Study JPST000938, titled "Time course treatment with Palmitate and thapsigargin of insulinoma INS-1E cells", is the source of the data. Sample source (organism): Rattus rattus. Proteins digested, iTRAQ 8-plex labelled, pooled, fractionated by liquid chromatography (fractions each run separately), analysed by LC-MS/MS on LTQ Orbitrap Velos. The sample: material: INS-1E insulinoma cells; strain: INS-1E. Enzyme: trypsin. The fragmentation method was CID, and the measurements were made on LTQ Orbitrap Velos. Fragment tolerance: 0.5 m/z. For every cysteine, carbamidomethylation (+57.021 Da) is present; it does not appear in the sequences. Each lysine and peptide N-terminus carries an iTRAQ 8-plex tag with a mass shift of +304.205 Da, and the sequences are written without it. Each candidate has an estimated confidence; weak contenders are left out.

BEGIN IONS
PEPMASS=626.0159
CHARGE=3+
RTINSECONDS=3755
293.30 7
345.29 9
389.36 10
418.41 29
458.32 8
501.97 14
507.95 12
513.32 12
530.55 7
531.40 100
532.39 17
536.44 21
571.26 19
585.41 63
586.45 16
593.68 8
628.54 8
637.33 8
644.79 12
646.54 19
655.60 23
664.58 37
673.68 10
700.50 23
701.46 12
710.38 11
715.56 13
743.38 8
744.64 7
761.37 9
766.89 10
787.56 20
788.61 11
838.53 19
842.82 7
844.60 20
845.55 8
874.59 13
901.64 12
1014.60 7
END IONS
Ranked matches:
- LLPSEGTSSDPVTLR (very strong)
Formula: C74[13C]7H138N21[15N]O28 | Backbone bonds with an ion: 11 of 14 | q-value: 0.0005 | Source protein: E3 ubiquitin-protein ligase AMFR (Amfr, A0A0G2K437) | Protein positions: 738-752 | Stretches of unproven order: P11-V12, T13-R15
Peak identities: 389.36 -> y3 | 585.41 -> y5 | 293.30 -> y5²⁺ | 700.50 -> y6 | 787.56 -> y7 | 874.59 -> y8 | 673.68 -> y13²⁺ | 418.41 -> b1 | 531.40 -> b2 | 628.54 -> b3 | 715.56 -> b4 | 844.60 -> b5 | 901.64 -> b6 | 501.97 -> b7²⁺ | 646.54 -> b10²⁺ | 744.64 -> b12²⁺ | 1014.60 -> y10-H2O | 507.95 -> y10-H2O²⁺ | 664.58 -> y13-H2O²⁺ | 536.44 -> b8-H2O²⁺ | 842.82 -> b14-H2O²⁺ | 532.39 -> b2 13C | 586.45 -> y5 13C | 701.46 -> y6 13C | 788.61 -> y7 13C | 845.55 -> b5 13C